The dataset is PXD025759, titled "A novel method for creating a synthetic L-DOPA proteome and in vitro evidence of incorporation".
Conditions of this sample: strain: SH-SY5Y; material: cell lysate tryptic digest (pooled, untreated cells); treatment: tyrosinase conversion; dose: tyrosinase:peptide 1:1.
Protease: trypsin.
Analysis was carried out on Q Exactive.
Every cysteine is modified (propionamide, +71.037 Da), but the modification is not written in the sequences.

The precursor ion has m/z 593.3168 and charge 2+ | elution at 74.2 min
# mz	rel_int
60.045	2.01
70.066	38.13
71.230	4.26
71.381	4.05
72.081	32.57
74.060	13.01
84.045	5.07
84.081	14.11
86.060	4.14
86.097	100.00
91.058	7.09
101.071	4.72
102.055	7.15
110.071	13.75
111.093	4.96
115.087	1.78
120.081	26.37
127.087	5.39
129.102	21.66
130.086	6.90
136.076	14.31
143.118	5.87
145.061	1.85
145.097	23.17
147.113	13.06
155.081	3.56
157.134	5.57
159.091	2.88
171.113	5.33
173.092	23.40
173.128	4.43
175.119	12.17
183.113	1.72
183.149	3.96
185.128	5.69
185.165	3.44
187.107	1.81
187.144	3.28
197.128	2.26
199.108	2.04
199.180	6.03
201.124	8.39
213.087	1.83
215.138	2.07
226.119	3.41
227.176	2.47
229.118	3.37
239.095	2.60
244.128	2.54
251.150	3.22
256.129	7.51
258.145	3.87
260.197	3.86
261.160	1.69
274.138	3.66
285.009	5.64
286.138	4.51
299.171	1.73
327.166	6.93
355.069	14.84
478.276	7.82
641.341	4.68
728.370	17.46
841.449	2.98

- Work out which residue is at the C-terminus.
  Arginine [R].

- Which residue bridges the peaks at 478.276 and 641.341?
  A gap of 163.065 fits tyrosine (Y), residue mass 163.063.

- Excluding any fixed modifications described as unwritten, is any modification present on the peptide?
  No reportable modification.

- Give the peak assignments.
  60.045 is Imm-S, 72.081 is Imm-V, 74.060 is a1, 86.097 is Imm-L/I, 120.081 is Imm-F, 136.076 is Imm-Y, 145.097 is a2, 155.081 is b2-H2O, 157.134 is int(AL-CO), 173.092 is b2, 173.128 is int(LS-CO), 175.119 is y1, 183.113 is int(LS-H2O), 185.128 is int(AL), 201.124 is int(LS), 226.119 is int(ATA-H2O), 244.128 is int(ATA), 256.129 is b3-H2O, 274.138 is b3, 327.166 is b4-H2O, 478.276 is y4, 641.341 is y5, 728.370 is y6, 841.449 is y7

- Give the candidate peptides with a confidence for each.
  TATALSYGVFR
Estimated probability: 99%

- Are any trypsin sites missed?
  The peptide contains none.

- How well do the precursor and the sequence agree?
  That is an error of +0.1 ppm, since the calculated m/z is 593.3168.